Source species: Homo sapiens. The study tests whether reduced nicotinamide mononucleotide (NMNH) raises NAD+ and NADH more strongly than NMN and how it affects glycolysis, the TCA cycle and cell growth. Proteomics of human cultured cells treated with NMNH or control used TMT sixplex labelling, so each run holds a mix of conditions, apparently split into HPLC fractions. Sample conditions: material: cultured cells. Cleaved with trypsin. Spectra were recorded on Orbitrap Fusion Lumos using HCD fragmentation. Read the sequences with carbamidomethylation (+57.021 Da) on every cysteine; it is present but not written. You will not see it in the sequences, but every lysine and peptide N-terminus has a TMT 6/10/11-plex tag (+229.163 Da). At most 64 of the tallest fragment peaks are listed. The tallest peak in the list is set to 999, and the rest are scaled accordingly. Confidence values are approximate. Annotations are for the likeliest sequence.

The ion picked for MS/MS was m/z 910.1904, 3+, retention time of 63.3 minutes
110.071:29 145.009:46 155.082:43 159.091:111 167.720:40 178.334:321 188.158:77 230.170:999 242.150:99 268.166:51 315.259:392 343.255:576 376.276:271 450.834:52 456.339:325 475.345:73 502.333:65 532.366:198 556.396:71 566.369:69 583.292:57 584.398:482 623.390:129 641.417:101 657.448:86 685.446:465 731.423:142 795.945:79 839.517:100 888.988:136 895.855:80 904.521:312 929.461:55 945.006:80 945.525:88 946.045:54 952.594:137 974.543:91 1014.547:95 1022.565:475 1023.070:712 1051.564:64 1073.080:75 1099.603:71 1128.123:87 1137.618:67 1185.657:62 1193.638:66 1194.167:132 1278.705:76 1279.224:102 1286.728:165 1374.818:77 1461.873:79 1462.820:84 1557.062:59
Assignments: y1 (376.276), y2 (475.345), y3 (532.366), y5(2+) (502.333), y6(2+) (566.369), y7(2+) (623.390), y8 (1374.818), y9(2+) (731.423), y10(2+) (795.945), y11(2+) (888.988), y12(2+) (945.525), y14(2+) (1022.565), y15(2+) (1073.080), b1 (343.255), b2 (456.339), b3 (584.398), b4 (685.446), b6 (839.517), b7 (952.594), y16-H2O(2+) (1128.123), a1 (315.259), a3 (556.396), a4 (657.448), precursor-NH3(3+) (904.521), PG internal (155.082), IQ internal (242.150), PGL internal (268.166), PGLWE internal (583.292), imm(W) (159.091), cleaved tag (230.170), y14(2+) iso1 (1023.070)
Possible peptides:
- IIQTPGLWESENQNKGVK [very high]
Modifications: only the fixed ones
Chemical formula: C114[13C]12H205N28[15N]3O35
Monoisotopic mass: 2727.5528 Da
Precursor mass error: -1.3 ppm
Intensity explained: 76%
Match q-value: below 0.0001
Order not shown by the fragments: P5-G6, N14-K15